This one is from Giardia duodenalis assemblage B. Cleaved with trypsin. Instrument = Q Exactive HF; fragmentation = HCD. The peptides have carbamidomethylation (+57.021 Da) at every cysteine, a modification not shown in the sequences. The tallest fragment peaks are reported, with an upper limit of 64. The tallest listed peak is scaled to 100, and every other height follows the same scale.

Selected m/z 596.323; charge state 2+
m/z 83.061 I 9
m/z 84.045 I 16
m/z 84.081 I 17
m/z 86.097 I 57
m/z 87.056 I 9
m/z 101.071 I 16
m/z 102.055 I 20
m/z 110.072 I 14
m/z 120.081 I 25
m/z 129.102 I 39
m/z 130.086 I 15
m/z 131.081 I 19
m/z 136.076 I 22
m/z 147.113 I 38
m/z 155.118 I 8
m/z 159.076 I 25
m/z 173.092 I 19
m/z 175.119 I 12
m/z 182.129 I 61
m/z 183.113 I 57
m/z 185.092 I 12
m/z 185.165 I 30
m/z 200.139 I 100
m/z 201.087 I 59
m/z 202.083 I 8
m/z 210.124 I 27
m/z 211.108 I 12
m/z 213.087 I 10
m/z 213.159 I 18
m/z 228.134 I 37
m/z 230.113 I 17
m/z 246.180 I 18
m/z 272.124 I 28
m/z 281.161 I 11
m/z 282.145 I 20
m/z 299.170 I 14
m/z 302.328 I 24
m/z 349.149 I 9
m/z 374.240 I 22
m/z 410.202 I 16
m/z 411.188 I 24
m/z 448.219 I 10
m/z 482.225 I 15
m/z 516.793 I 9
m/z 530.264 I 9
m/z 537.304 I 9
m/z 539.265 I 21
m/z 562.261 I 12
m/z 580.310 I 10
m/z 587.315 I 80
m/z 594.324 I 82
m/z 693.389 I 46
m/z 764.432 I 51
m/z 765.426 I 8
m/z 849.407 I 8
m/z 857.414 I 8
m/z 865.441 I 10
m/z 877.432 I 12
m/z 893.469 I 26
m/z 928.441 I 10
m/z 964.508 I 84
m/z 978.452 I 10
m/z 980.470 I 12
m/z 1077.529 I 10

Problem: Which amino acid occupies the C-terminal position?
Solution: Lysine (K).

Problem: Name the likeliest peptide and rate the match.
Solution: QVAEAVGYGAVK (0.99)

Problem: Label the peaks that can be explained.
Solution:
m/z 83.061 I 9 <?>
m/z 84.045 I 16 <imm. E-H2O>
m/z 84.081 I 17 <imm. K-NH3>
m/z 86.097 I 57 <?>
m/z 87.056 I 9 <?>
m/z 101.071 I 16 <a1>
m/z 102.055 I 20 <imm. E>
m/z 110.072 I 14 <?>
m/z 120.081 I 25 <?>
m/z 129.102 I 39 <y1-H2O>
m/z 130.086 I 15 <y1-NH3>
m/z 131.081 I 19 <?>
m/z 136.076 I 22 <imm. Y>
m/z 147.113 I 38 <y1>
m/z 155.118 I 8 <?>
m/z 159.076 I 25 <?>
m/z 173.092 I 19 <AE-CO internal>
m/z 175.119 I 12 <?>
m/z 182.129 I 61 <?>
m/z 183.113 I 57 <?>
m/z 185.092 I 12 <?>
m/z 185.165 I 30 <?>
m/z 200.139 I 100 <a2>
m/z 201.087 I 59 <AE internal>
m/z 202.083 I 8 <?>
m/z 210.124 I 27 <b2-H2O>
m/z 211.108 I 12 <b2-NH3>
m/z 213.087 I 10 <?>
m/z 213.159 I 18 <?>
m/z 228.134 I 37 <b2>
m/z 230.113 I 17 <?>
m/z 246.180 I 18 <y2>
m/z 272.124 I 28 <AEA internal>
m/z 281.161 I 11 <b3-H2O>
m/z 282.145 I 20 <b3-NH3>
m/z 299.170 I 14 <b3>
m/z 302.328 I 24 <?>
m/z 349.149 I 9 <GYGA internal>
m/z 374.240 I 22 <y4>
m/z 410.202 I 16 <b4-H2O>
m/z 411.188 I 24 <b4-NH3>
m/z 448.219 I 10 <?>
m/z 482.225 I 15 <b5-NH3>
m/z 516.793 I 9 <?>
m/z 530.264 I 9 <?>
m/z 537.304 I 9 <y5>
m/z 539.265 I 21 <?>
m/z 562.261 I 12 <?>
m/z 580.310 I 10 <b6-H2O>
m/z 587.315 I 80 <precursor-H2O(2+)>
m/z 594.324 I 82 <y6>
m/z 693.389 I 46 <y7>
m/z 764.432 I 51 <y8>
m/z 765.426 I 8 <?>
m/z 849.407 I 8 <?>
m/z 857.414 I 8 <b9-H2O>
m/z 865.441 I 10 <?>
m/z 877.432 I 12 <?>
m/z 893.469 I 26 <y9>
m/z 928.441 I 10 <b10-H2O>
m/z 964.508 I 84 <y10>
m/z 978.452 I 10 <?>
m/z 980.470 I 12 <?>
m/z 1077.529 I 10 <?>